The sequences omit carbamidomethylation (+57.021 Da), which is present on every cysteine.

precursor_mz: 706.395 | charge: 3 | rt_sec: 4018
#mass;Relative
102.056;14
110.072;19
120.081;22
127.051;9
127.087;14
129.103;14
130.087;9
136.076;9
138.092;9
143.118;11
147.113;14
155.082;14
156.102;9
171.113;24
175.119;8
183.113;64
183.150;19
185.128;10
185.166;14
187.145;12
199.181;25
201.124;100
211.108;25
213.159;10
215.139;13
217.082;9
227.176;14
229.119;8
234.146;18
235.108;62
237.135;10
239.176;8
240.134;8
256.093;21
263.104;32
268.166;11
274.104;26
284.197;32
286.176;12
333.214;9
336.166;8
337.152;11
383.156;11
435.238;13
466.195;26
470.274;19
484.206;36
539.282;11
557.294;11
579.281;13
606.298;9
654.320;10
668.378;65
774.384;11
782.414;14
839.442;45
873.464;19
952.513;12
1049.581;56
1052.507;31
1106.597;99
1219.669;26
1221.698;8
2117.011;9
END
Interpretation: EVGDTIAVILGPLGNPTHVSK, 0.99
Modified residues: none | Formula: C94H157N25O30 | Matched intensity: 68% | Cleavages seen: 12 of 20 | Protein: Sulfide dehydrogenase subunit beta (sudB, A0A0B7GTU7) | Neutral mass: 2116.163 Da
Fragment matches: 102.056 is a1; 110.072 is immonium H; 127.087 is int(GP-CO); 129.103 is y1-H2O; 130.087 is y1-NH3; 143.118 is int(AV-CO); 147.113 is y1; 155.082 is int(GP); 171.113 is int(AV); 185.128 is int(IA); 185.166 is int(VI-CO); 187.145 is int(TI-CO); 199.181 is int(IL-CO); 201.124 is a2; 211.108 is b2-H2O; 213.159 is int(VI); 215.139 is int(TI); 217.082 is int(DT); 227.176 is int(IL); 229.119 is b2; 234.146 is y2; 237.135 is int(HV); 256.093 is int(GDT-H2O); 268.166 is int(LGP); 274.104 is int(GDT); 284.197 is int(IAV); 286.176 is int(TIA); 333.214 is y3; 336.166 is int(PTH); 383.156 is b4-H2O; 435.238 is int(PTHV); 470.274 is y4; 484.206 is b5-H2O; 668.378 is y6; 782.414 is y7; 839.442 is y8; 952.513 is y9; 1049.581 is y10; 1106.597 is y11; 1219.669 is y12

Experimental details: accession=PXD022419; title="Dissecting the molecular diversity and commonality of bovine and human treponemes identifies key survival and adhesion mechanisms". Conditions of this sample: material: cell pellet. Digestion was done with trypsin. MS used: Q Exactive.